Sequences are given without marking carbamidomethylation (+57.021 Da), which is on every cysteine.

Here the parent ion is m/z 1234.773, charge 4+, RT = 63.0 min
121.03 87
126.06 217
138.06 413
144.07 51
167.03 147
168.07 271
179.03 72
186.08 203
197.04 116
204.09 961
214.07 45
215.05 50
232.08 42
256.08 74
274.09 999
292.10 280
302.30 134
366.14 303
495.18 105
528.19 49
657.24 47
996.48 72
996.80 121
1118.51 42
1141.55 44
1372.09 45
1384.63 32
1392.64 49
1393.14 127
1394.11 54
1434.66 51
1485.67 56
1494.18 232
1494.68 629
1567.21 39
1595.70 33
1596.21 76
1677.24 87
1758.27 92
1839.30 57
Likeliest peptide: no peptide assigned

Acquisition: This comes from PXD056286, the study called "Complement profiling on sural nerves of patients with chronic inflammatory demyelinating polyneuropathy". The specimen is from Homo sapiens. Conditions of this sample: material: sural nerve. The protein sample was treated with trypsin for digestion. Which instrument and fragmentation? Q Exactive HF and HCD.